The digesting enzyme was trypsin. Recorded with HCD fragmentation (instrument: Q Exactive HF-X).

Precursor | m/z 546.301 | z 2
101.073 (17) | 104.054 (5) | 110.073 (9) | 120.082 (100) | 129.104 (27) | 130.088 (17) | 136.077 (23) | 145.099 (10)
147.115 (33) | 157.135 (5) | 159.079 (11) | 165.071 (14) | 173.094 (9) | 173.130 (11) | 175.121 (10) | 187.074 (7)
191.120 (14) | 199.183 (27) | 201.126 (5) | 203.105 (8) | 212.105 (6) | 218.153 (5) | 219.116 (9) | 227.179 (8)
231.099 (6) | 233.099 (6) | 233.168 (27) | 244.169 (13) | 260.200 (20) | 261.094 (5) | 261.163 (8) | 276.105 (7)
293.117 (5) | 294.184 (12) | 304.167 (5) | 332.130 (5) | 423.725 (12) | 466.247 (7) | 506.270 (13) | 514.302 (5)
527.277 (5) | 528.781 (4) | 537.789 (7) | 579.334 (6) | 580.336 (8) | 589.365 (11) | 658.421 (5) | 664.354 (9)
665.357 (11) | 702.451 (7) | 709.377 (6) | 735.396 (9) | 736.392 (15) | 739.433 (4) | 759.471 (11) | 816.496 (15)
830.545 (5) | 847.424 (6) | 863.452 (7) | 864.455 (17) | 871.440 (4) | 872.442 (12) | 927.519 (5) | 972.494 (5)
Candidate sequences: {"M(+15.99)QNLSEILK": 0.99}
Formula: C46H82N12O16S; Calculated monoisotopic mass: 1090.5692 Da; Backbone bonds with an ion: 5 of 8; Observed mass: 1090.587 Da
Fragment matches: 147.12 (y1+), 129.10 (y1-H2O+), 260.20 (y2+), 101.07 (immonium Q), 130.09 (y1-NH3+), 816.50 (y7+), 589.37 (y5+), 276.11 (b2+), 702.45 (y6+), 537.79 (precursor-NH3++), 212.11 (b2-CH4SO+), 104.05 (immonium M), 514.30 (precursor-CH4SO++), 927.52 (y8-NH3+)